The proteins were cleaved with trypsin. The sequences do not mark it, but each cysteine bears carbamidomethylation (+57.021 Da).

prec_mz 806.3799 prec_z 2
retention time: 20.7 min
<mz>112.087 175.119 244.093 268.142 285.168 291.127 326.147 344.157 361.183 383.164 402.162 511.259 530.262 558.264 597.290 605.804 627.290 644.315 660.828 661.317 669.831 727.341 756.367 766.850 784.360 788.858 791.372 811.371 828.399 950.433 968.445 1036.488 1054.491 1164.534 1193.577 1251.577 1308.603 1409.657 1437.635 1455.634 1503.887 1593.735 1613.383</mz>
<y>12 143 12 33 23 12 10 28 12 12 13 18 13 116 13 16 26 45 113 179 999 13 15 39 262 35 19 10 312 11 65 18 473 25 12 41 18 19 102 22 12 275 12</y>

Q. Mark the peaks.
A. 112.087 immonium R-NH3; 175.119 y(1); 244.093 internal DQ; 285.168 internal QR; 344.157 y(3)-NH3; 361.183 y(3); 402.162 b(4); 511.259 internal QRPE; 558.264 b(5); 597.290 y(10)-NH3++; 605.804 y(10)++; 627.290 y(5)-NH3; 644.315 y(5); 660.828 y(11)-H2O++; 661.317 y(11)-NH3++; 669.831 y(11)++; 727.341 y(12)++; 756.367 a(7); 784.360 b(7); 811.371 y(7)-NH3; 828.399 y(7); 950.433 b(9)-H2O; 968.445 b(9); 1036.488 y(9)-H2O; 1054.491 y(9); 1193.577 y(10)-NH3; 1251.577 b(11); 1308.603 b(12); 1437.635 b(13)

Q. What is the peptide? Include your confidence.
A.
1. GTDQRPEPSPWGER: 99%